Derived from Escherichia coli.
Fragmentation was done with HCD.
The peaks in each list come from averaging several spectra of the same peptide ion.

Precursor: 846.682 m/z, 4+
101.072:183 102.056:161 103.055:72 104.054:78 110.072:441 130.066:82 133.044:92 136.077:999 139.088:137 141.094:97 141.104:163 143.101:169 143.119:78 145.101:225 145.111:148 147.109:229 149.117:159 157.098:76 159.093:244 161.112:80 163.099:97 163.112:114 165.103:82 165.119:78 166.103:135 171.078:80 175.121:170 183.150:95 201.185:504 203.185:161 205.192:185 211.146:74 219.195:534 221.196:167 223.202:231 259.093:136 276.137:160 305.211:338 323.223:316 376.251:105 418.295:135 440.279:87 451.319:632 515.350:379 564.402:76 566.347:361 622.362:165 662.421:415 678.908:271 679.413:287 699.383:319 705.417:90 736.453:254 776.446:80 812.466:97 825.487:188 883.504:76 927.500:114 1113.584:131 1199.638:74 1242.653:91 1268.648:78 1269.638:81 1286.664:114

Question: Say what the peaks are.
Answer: 451.319 = y(1) +K(+304.21), 566.347 = y(2) +D, 736.453 = y(4) +GL, 1242.653 = y(8), 515.350 = b(2) +(+304.21)-PI, 662.421 = b(3) +F, 825.487 = b(4) +Y, 1199.638 = b(8), 1286.664 = b(9) +S, 1268.648 = b(9)-H2O, 101.072 = imm(Q), 102.056 = imm(E), 110.072 = imm(H), 133.044 = imm(C(cam)), 136.077 = imm(Y), 305.211 = tag ion, 1269.638 = b(9)-H2O iso1

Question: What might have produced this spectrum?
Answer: (+304.21)-PIFYTSADSVFQIAC(+57.02)HEETFGLDK(+304.21), very strong

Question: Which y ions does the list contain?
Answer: y1, y2, y4 and y8.

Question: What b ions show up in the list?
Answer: b2, b3, b4, b8 and b9.

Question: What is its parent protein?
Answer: Phosphopentomutase (deoB, P0A6K6), residues 166 to 189.

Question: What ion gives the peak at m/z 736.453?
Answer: The ion y(4) accounts for m/z 736.453: the last 4 residues (GLDK), charge 1+.